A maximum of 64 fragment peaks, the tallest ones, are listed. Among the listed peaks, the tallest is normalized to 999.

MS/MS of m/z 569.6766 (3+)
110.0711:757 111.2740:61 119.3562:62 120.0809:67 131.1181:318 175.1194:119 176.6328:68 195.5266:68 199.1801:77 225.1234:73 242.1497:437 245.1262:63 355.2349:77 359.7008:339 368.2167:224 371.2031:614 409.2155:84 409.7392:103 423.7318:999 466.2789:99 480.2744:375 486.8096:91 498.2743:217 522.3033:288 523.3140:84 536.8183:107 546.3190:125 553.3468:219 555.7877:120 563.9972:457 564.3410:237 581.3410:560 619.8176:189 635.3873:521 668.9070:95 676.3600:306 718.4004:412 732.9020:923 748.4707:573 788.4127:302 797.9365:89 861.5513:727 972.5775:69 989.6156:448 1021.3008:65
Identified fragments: 423.7318: b7 2+, 110.0711: immonium H, 861.5513: y7, 371.2031: b3, 748.4707: y6, 581.3410: b5, 635.3873: y5, 563.9972: p-NH3 3+, 989.6156: y8, 242.1497: int. QL, 718.4004: b6, 480.2744: b8 2+, 359.7008: b6 2+, 522.3033: y4, 553.3468: a5, 175.1194: y1, 536.8183: b9 2+, 668.9070: y11 2+, 409.2155: y3, 355.2349: int. QLI, 972.5775: y8-NH3, 120.0809: b2-NH3 2+, 245.1262: y2-NH3
Candidate: RVDPLHQLILLFSR (strong)
PTMs: none; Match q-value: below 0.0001; Neutral mass: 1706.008 Da; Residues the ladder does not order: R1-D3, P4-L5, F12-S13

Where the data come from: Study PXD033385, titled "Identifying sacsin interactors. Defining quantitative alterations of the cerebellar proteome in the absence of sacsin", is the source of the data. Organisms in this study: Homo sapiens and Mus musculus. The study asks what sacsin, the protein lost in the neurodegenerative ataxia ARSACS, does in neurons. Endogenous sacsin was immunoprecipitated from SH-SY5Y cells differentiated into neurons, with SACS knockout cells as the negative control, to find its interactors. Label-free proteomics compared cerebella of 5-month-old Sacs knockout and wild-type mice (3 each, each injected twice). Sample details: strain: C57BL/6; material: cerebellum; genotype: wild type; extract: whole tissue lysate (8 M urea); method: Orbitrap Exploris 480. Digest: trypsin. Peptides were fragmented with HCD.